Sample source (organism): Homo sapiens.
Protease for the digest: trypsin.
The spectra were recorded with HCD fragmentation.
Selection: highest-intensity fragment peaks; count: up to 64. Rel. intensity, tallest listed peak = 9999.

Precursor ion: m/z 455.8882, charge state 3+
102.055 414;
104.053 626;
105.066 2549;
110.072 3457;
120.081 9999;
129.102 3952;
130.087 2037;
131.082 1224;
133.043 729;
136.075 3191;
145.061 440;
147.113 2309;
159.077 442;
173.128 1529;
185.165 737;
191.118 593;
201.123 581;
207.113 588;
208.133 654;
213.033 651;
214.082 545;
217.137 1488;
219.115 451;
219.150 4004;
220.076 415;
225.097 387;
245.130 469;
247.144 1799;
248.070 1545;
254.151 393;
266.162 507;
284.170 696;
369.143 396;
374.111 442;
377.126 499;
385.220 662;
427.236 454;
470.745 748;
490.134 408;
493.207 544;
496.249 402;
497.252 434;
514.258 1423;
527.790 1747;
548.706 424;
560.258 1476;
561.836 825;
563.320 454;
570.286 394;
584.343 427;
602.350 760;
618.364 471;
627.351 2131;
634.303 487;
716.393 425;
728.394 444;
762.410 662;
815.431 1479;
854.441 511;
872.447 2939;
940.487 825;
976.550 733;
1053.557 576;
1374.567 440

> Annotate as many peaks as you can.
147.113 [y1], 284.170 [y2], 385.220 [y3], 514.258 [y4], 627.351 [y5], 728.394 [y6], 815.431 [y7], 872.447 [y8], 560.258 [y10^2+], 247.144 [b2], 129.102 [y1-H2O], 130.087 [y1-NH3], 266.162 [y2-H2O], 496.249 [y4-H2O], 854.441 [y8-H2O], 219.150 [a2], 145.061 [GS internal], 220.076 [SC[+57.0215]-CO internal], 248.070 [SC[+57.0215] internal], 102.055 [imm E], 110.072 [imm H], 120.081 [imm F], 133.043 [imm C(cam)]

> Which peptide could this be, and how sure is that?
VFSC[+57.0215]GSTLETHK (confidence 99%)

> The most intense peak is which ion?
What appears at m/z 120.081 is imm F, namely the immonium ion of phenylalanine.

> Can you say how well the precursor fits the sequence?
The theoretical value, m/z 455.8871, yields a relative error of +2.4 ppm.